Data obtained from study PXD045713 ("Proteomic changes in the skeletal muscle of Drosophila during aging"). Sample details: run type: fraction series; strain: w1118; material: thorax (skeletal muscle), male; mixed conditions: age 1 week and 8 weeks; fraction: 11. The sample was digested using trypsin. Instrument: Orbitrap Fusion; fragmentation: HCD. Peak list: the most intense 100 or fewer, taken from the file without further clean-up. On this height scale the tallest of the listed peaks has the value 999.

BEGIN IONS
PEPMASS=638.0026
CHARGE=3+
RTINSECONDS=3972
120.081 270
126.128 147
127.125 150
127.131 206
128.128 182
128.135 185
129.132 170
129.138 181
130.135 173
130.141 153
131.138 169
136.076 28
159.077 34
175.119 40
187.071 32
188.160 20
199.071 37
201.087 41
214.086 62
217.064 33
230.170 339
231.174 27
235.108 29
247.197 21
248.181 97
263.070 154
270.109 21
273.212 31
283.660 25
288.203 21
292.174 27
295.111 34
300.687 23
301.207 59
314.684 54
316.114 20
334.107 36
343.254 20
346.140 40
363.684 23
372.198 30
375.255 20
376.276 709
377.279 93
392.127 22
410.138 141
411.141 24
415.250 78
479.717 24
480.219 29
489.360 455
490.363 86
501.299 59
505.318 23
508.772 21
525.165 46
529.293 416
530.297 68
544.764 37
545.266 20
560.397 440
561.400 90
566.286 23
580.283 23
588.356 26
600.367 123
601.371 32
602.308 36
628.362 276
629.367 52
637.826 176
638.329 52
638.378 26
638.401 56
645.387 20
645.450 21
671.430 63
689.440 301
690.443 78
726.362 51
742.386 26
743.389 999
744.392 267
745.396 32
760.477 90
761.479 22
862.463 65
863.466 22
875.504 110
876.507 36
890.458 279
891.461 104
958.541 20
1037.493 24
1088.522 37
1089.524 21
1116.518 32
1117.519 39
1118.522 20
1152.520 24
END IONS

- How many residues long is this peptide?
  Its length is 13 residues.

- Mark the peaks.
  y(1) at 376.28; y(2) at 489.36; y(3) at 560.40; y(4) at 689.44; y(5) at 760.48; y(6) at 875.50; b(1) at 301.21; b(2) at 415.25; b(3) at 529.29; b(4) at 628.36; b(5) at 743.39; b(6) at 890.46; b(7) at 1037.49; b(8) at 1152.52; y(4)-H2O at 671.43; y(7)-CH4SO at 958.54; b(5)-NH3 at 726.36; b(8)-CH4SO at 1088.52; a(1) at 273.21; a(3) at 501.30; a(4) at 600.37; a(6) at 862.46; int DA-CO at 159.08; int DA at 187.07; int AE at 201.09; int M[+15.9949]D at 263.07; int FM[+15.9949] at 295.11; int DAE at 316.11; int M[+15.9949]DA at 334.11; int DFM[+15.9949] at 410.14; int DFM[+15.9949]D at 525.17; Imm-F at 120.08; intact tag at 230.17; reporter ion at 126.13; reporter ion at 127.13; reporter ion at 127.13; reporter ion at 128.13; reporter ion at 128.14; reporter ion at 129.13; reporter ion at 129.14; reporter ion at 130.14; reporter ion at 130.14; reporter ion at 131.14; intact tag 13C at 231.17; y(1) 13C at 377.28; int DFM[+15.9949] 13C at 411.14; y(2) 13C at 490.36; b(3) 13C at 530.30; y(3) 13C at 561.40; a(4) 13C at 601.37; b(4) 13C at 629.37; y(4) 13C at 690.44; b(5) 13C at 744.39; b(5) 13C2 at 745.40; y(5) 13C at 761.48; a(6) 13C at 863.47; y(6) 13C at 876.51; b(6) 13C at 891.46; b(8)-CH4SO 13C at 1089.52

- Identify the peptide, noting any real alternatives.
  [+229.1629]-ANNVDFM[+15.9949]DAEALK[+229.1629]
Confidence: 0.99